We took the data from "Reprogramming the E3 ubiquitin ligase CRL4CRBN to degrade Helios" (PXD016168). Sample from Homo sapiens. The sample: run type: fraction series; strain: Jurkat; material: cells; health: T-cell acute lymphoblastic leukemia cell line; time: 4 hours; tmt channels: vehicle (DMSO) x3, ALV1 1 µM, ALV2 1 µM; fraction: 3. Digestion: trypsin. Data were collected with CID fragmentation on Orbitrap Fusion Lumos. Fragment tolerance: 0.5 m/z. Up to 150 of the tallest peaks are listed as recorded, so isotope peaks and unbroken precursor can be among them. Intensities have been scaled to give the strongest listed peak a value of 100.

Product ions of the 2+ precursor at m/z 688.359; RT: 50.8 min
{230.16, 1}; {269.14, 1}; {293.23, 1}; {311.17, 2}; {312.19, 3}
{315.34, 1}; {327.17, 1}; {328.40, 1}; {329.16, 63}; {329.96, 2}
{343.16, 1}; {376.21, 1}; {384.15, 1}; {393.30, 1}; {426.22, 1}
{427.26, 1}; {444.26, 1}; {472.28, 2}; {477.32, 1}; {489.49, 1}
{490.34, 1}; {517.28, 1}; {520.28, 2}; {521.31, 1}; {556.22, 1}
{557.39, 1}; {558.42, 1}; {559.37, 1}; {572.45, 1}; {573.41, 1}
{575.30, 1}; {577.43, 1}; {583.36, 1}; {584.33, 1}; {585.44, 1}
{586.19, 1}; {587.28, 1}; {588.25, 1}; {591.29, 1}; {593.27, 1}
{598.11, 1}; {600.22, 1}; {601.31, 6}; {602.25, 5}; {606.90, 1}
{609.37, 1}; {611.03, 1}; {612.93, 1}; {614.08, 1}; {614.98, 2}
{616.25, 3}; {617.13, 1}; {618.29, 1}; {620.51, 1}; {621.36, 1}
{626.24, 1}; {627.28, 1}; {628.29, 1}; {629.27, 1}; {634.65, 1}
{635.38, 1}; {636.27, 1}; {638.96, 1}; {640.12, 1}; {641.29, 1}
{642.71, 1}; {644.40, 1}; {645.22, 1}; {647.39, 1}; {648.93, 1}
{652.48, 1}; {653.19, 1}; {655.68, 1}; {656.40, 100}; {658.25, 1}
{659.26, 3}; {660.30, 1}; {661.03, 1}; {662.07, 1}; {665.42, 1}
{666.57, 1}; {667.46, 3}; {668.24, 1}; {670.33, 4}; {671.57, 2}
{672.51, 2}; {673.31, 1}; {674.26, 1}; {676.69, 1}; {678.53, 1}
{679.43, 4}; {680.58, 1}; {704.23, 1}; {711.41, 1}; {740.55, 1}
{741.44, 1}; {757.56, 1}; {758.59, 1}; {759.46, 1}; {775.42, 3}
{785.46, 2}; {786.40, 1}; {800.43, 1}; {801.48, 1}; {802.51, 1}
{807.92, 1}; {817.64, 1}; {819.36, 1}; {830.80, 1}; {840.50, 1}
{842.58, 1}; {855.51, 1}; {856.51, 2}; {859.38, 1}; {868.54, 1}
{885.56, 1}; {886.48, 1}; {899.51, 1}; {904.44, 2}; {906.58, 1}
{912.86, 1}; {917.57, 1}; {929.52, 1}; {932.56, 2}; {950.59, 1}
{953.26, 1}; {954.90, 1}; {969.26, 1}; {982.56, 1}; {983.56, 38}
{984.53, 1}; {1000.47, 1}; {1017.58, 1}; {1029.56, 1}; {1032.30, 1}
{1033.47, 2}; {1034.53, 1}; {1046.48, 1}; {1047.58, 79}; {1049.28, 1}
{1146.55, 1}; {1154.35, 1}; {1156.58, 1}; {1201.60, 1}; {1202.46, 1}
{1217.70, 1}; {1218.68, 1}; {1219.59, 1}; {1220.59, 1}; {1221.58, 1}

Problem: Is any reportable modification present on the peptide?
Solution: Yep: a TMT 6/10/11-plex tag on the N-terminus and oxidation on M6.

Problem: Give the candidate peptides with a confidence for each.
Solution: (tmt)-IEEALM(ox)DPGR
How sure: 0.99

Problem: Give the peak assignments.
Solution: y3-NH3 312.19 | y3 329.16 | b2 472.28 | b3 601.31 | b4 672.51 | precursor-H2O++ 679.43 | y7 775.42 | b5 785.46 | b5 M+1 786.40 | y9 1033.47 | y9 M+1 1034.53 | b7 1047.58

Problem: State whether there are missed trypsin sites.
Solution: No missed cleavages.

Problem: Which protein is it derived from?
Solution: Protein RRP5 homolog (PDCD11, Q14690), residues 1591 to 1600.

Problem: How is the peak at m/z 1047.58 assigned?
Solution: The ion b7 accounts for m/z 1047.58: the first 7 residues (IEEALMD), charge 1+.